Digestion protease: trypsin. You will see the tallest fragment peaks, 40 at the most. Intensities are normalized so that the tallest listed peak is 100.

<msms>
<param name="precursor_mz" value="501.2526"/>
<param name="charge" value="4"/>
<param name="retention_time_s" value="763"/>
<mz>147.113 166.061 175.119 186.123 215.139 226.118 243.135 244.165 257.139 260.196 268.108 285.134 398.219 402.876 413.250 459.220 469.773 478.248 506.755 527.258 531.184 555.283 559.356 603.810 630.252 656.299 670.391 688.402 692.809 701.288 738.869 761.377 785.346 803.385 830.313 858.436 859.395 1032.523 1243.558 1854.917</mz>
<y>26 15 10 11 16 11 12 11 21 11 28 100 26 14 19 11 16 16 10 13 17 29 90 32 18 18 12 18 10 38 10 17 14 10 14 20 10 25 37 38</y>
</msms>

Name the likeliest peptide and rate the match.
FHIEEEGKGTDAEGNKIK (secure, 99%)

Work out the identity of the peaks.
y1 147.113
internal GK 186.123
internal IE-CO 215.139
internal IE 243.135
a2 257.139
y2 260.196
b2 285.134
b3 398.219
internal GNKI 413.250
b4 527.258
y5 559.356
b5 656.299
y6-H2O 670.391
y6 688.402
b6 785.346
y10 1032.523
b11 1243.558
y17 1854.917
Further peaks fit a co-eluting peptide: HDDYVAPPPGPPPSHQHR, 4+, precursor 501.74. Ions: y1 175.119, b4 531.184, b5 630.252, b6 701.288, y6 761.377, y7 858.436